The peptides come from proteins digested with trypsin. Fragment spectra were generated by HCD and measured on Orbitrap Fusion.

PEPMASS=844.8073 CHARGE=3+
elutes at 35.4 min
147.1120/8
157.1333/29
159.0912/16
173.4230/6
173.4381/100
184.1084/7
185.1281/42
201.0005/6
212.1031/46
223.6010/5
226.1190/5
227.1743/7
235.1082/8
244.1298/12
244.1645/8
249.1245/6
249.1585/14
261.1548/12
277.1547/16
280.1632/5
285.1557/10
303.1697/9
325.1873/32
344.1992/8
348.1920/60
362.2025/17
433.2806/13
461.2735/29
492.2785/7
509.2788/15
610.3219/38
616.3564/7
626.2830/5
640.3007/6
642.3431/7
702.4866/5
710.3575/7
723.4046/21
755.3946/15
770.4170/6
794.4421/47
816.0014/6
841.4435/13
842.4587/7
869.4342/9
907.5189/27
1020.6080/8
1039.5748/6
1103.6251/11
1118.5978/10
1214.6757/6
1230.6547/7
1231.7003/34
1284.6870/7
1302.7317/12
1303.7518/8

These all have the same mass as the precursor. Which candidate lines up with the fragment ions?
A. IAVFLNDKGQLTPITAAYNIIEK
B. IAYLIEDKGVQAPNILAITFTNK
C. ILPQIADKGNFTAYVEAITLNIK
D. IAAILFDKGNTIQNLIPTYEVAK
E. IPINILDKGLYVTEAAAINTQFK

Pick B, IAYLIEDKGVQAPNILAITFTNK. Matched b and y ion counts: 3 for A, 16 for B, 3 for C, 2 for D and 1 for E.

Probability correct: 0.99
Interpreted peaks: y(1) at 147.1120, a(2) at 157.1333, int(PN-28) at 184.1084, b(2) at 185.1281, int(PN) at 212.1031, int(LI) at 227.1743, int(AY) at 235.1082, y(2)-17 at 244.1298, int(TF) at 249.1245, int(YL-28) at 249.1585, y(2) at 261.1548, int(YL) at 277.1547, int(GVQ) at 285.1557, int(PNI) at 325.1873, y(3)-18 at 344.1992, b(3) at 348.1920, y(3) at 362.2025, a(4) at 433.2806, b(4) at 461.2735, y(4) at 509.2788, y(5) at 610.3219, y(11)^2 at 616.3564, b(12)-18^2 at 642.3431, y(6) at 723.4046, y(7) at 794.4421, y(8) at 907.5189, y(9) at 1020.6080, y(11)-17 at 1214.6757, b(11) at 1230.6547, y(11) at 1231.7003, b(12)-17 at 1284.6870, y(12) at 1302.7317